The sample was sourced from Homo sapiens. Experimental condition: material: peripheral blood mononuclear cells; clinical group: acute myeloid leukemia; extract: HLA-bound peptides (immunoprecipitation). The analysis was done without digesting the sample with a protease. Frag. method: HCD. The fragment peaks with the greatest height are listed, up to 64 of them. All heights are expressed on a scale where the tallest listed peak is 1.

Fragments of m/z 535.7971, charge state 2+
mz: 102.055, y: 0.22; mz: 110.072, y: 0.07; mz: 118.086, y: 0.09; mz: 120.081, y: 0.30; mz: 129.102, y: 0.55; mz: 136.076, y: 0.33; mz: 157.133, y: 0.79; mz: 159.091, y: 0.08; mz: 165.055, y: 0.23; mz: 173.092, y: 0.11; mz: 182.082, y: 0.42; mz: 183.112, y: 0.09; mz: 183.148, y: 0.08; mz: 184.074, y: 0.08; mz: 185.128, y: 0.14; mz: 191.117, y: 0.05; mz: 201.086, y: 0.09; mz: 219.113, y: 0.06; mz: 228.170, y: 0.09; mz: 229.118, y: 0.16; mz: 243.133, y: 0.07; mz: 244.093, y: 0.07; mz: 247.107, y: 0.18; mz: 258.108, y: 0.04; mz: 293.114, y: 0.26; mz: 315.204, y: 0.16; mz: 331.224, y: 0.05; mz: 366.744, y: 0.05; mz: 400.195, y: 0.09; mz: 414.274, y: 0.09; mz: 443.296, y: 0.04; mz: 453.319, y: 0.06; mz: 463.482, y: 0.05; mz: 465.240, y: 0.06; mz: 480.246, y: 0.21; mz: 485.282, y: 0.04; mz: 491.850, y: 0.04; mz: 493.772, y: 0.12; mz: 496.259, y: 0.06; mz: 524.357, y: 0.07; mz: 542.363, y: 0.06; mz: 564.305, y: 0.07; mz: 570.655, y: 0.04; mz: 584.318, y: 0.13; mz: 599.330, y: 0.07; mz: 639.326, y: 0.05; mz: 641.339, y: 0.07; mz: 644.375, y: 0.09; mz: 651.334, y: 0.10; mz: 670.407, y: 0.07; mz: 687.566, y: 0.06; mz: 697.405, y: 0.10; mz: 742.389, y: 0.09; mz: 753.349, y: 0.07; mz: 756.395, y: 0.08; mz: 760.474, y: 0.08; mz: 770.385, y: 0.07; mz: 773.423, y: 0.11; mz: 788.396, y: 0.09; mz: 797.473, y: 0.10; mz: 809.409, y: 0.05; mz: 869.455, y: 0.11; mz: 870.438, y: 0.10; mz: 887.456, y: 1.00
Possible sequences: {"KSVKVFAEY": 0.99}
Mods: none; Theoretical neutral mass: 1069.5808 Da; Error: -1.1 ppm; Backbone bonds with an ion: 5 of 8; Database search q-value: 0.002; From protein: HEAT repeat-containing protein 1 (HEATR1, Q9H583); Position in protein: 198-206; Stretches of unproven order: K1-V3, F6-A7
What each peak is: 102.055 (Imm-E), 120.081 (Imm-F), 136.076 (Imm-Y), 182.082 (y_1), 293.114 (y_2-H2O), 315.204 (b_3), 414.274 (int SVKV), 443.296 (b_4), 524.357 (b_5-H2O), 542.363 (b_5), 756.395 (y_6), 760.474 (b_7)